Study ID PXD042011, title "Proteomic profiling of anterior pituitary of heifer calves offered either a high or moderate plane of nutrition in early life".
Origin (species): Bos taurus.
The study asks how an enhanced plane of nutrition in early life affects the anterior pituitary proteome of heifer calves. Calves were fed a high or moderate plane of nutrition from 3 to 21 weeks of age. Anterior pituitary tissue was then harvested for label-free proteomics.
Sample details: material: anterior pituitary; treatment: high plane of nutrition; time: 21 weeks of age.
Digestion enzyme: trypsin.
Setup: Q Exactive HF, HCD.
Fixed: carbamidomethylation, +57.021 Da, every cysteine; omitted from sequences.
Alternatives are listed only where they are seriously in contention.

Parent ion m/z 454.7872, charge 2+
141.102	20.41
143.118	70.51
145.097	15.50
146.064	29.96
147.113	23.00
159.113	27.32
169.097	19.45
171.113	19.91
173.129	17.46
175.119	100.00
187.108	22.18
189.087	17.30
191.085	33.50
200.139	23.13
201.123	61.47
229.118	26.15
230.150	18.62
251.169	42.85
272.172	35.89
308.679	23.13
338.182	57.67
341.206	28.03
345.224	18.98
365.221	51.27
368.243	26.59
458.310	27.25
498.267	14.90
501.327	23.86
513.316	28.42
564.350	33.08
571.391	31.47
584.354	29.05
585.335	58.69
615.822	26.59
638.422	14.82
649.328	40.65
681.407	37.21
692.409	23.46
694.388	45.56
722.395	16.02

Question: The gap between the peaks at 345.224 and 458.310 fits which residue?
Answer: The spacing of 113.086 matches leucine or isoleucine (L/I), whose residue mass is 113.084.

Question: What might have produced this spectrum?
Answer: SIHILVAR
Match confidence: 98%

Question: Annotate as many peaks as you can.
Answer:
  175.119 y1+ +R
  345.224 y3+ +VA
  458.310 y4+ +L
  571.391 y5+ +I
  201.123 b2+ +SI
  338.182 b3+ +H
  564.350 b5+ +IL
  173.129 a2+

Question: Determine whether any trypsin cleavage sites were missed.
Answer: No missed sites.

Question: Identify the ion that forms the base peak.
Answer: For m/z 175.119, the assignment is y1+: the last residue (R), charge 1+.